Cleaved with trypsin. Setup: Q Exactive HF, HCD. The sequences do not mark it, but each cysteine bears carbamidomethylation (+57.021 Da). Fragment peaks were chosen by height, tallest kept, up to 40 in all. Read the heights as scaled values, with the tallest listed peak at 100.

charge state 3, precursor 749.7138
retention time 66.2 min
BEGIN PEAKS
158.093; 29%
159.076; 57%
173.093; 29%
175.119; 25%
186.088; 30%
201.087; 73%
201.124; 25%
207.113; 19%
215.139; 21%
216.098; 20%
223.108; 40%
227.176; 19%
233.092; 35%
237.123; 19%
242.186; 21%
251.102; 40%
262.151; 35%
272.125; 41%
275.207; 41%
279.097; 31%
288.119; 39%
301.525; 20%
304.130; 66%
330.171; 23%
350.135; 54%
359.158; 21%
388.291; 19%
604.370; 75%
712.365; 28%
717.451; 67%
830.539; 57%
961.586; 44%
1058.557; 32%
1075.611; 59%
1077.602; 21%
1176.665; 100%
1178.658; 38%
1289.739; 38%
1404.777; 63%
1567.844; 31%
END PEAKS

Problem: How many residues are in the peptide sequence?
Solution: The peptide has 20 residues.

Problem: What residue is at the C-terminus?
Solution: Lysine (K).

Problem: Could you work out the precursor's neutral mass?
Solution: 2246.120 Da, the result of (m/z minus 1.00728) times 3.

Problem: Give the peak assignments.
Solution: y2 +KK (275.207), y3 +I (388.291), y5 +SE (604.370), y6 +I (717.451), y7 +I (830.539), y8 +M (961.586), y9 +N (1075.611), y10 +T (1176.665), y11 +I (1289.739), y12 +D (1404.777), y13 +Y (1567.844), b2 +GT (159.076), b3-H2O (304.130), int. AE-CO (173.093), int. AE (201.087), int. IS (201.124), int. IT (215.139), int. TN (216.098), int. YS-CO (223.108), int. II (227.176), int. YS-H2O (233.092), int. IK (242.186), int. YS (251.102), int. AEA (272.125), int. YD (279.097), int. SAE (288.119), int. AYD (350.135), int. SAEA (359.158)

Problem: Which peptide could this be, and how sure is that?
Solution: GTYSAEAYDITNMIISEIKK
Posterior probability: 0.99

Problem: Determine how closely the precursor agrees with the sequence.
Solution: Taking 749.7120 as the calculated m/z, the error equals +2.5 ppm.